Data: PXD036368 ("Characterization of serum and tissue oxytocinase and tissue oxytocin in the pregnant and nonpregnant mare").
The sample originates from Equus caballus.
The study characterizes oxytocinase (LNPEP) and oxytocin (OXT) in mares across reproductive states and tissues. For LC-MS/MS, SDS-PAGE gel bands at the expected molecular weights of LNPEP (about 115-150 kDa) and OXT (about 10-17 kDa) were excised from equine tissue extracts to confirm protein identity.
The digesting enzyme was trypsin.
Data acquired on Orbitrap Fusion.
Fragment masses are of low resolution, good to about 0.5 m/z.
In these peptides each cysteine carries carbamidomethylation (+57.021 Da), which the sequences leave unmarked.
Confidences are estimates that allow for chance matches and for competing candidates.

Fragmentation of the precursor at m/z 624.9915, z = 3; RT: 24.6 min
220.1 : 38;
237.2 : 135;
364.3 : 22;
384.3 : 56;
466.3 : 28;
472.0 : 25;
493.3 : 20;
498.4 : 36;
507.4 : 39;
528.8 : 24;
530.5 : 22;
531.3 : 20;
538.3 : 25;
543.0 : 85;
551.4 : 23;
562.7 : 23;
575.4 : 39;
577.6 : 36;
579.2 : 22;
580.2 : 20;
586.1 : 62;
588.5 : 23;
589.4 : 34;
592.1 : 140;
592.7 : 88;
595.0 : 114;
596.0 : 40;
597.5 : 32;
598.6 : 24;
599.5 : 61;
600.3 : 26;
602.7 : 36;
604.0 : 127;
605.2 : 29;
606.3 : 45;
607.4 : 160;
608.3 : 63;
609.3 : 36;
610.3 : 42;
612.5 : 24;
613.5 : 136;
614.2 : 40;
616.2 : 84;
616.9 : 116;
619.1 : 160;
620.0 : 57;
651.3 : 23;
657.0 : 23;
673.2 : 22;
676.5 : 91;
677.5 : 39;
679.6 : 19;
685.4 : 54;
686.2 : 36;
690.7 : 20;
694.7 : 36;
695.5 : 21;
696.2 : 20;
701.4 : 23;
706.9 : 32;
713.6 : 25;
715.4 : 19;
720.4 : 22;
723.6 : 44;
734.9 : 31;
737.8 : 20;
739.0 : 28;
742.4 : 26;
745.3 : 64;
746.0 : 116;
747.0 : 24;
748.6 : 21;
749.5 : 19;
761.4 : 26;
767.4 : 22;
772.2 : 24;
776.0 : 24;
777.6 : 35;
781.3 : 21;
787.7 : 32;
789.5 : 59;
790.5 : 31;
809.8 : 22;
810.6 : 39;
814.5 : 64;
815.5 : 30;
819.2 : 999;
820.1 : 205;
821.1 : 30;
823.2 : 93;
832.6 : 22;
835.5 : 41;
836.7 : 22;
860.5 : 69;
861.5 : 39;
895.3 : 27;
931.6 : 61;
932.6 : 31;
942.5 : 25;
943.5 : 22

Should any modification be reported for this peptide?
No, none.

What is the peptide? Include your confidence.
VHFTAEEKAAITNAWGK (prob. 0.99)

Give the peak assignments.
575.4 = y5, 676.5 = y6 +T, 789.5 = y7 +I, 860.5 = y8 +A, 931.6 = y9 +A, 595.0 = y11^2 +EK, 819.2 = y15^2, 592.1 = y16^3 +H, 237.2 = b2 +VH, 384.3 = b3 +F, 685.4 = b6 +TAE, 814.5 = b7 +E, 942.5 = b8 +K, 543.0 = b10^2 +AA, 619.1 = p-18^3, 677.5 = y6 M+1, 790.5 = y7 M+1, 815.5 = b7 M+1, 861.5 = y8 M+1, 932.6 = y9 M+1

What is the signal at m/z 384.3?
The identity of the m/z 384.3 peak is b3: the first 3 residues (VHF), charge 1+.

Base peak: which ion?
It is y15^2 at m/z 819.2: the last 15 residues (FTAEEKAAITNAWGK), charge 2+.

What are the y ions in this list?
y5, y6, y7, y8, y9, y11, y15 and y16.

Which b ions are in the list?
b2, b3, b6, b7, b8 and b10.